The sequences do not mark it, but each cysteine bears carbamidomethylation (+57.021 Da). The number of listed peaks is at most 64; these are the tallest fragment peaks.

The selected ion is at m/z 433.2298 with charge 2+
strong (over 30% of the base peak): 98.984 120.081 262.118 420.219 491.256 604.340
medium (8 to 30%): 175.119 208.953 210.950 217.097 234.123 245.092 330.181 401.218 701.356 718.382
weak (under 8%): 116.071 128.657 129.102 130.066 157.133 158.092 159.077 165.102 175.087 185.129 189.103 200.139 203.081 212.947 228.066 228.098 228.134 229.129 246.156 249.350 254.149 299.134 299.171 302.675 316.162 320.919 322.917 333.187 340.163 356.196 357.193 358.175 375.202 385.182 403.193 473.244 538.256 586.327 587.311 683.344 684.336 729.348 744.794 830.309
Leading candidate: FNLASSAR
Probability: 99%
Alternatives: none close
PTMs: none | Chemical formula: C37H60N12O12 | Theoretical neutral mass: 864.4454 Da | Mass error: -0.4 ppm | Explained intensity: 74% | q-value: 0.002
What each peak is:
120.08 imm F
157.13 int LA-CO
158.09 y1-NH3
159.08 int AS
175.12 y1
185.13 int LA
200.14 int NL-CO
228.13 int NL
229.13 y2-NH3
234.12 a2
245.09 b2-NH3
246.16 y2
262.12 b2
299.17 int NLA
302.68 y6(2+)
316.16 y3-NH3
333.19 y3
357.19 b3-H2O
358.18 b3-NH3
375.20 b3
403.19 y4-NH3
420.22 y4
473.24 y5-H2O
491.26 y5
586.33 y6-H2O
587.31 y6-NH3
604.34 y6
701.36 y7-NH3
718.38 y7

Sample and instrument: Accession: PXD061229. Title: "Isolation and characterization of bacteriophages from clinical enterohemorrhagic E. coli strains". Sample conditions: organism: Escherichia phage; strain: phi346; material: CsCl-purified phage particles; shiga toxin gene: stx2a present. Proteins were subjected to digestion with trypsin. The instrument in this experiment was Orbitrap Fusion Lumos; ions were fragmented by HCD.